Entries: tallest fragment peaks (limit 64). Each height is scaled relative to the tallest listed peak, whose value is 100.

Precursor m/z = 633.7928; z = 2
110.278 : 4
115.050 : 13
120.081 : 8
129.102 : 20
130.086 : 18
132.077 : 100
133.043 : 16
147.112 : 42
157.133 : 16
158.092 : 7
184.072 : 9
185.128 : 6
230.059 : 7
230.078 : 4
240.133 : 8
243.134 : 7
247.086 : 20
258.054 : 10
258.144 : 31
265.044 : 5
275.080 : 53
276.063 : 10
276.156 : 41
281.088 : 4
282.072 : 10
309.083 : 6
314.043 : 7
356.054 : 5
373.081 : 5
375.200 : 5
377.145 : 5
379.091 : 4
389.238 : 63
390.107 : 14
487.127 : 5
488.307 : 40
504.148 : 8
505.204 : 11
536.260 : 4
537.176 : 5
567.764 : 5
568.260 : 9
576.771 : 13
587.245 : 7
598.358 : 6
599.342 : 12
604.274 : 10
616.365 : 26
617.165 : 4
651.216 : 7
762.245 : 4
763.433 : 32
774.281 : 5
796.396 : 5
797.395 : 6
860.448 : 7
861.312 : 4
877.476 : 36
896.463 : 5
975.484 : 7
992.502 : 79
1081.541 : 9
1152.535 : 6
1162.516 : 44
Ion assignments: {"immonium F": 120.081, "y1-H2O": 129.102, "y1-NH3": 130.086, "immonium C(cam)": 133.043, "y1": 147.112, "internal DN": 230.078, "internal LE": 243.134, "a2": 247.086, "b2-NH3": 258.054, "y2-H2O": 258.144, "b2": 275.080, "internal C[+57.0215]D": 276.063, "y2": 276.156, "b3-NH3": 373.081, "internal FQV": 375.200, "internal DNF": 377.145, "y3": 389.238, "b3": 390.107, "b4-NH3": 487.127, "y4": 488.307, "b4": 504.148, "internal DNFQ": 505.204, "internal C[+57.0215]DNF": 537.176, "y9-H2O^2": 567.764, "y9-NH3^2": 568.260, "y9^2": 576.771, "y5-H2O": 598.358, "y5-NH3": 599.342, "y5": 616.365, "b5": 651.216, "b6-NH3": 762.245, "y6": 763.433, "y7-NH3": 860.448, "b7-NH3": 861.312, "y7": 877.476, "y8-NH3": 975.484, "y8": 992.502, "y9": 1152.535}
Assignment: NC[+57.0215]DNFQVLEK, 0.99
Molecular formula: C53H83N15O19S | Theoretical neutral mass: 1265.5710 Da | Error: +0.0 ppm | Matched intensity: 69% | Backbone bonds with an ion: 9 of 9 | From protein: aconitate hydratase (AXG93_1409s1050, A0A176WHX0) | Observed mass: 1265.571 Da

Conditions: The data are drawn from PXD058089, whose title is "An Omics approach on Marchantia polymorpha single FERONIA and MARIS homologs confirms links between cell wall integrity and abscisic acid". The analysed material came from Marchantia polymorpha. Thalli with rhizoids ground, urea/DTT extraction, chloroform-methanol precipitation, trypsin digest; pooled library SCX StageTip fractionation; EASY-nLC 1200 C18 nanoLC, Q Exactive Plus, data-dependent Top15 HCD. Recorded for this sample: run type: fraction series; material: thallus with rhizoids; pooled conditions: Tak-1, Tak-2, Mpfer-1, Mpmri-1; extract: strong cation exchange fractionation; fraction: SCX fraction 5. The protease used was trypsin. Instrument and fragmentation method: Q Exactive Plus, HCD.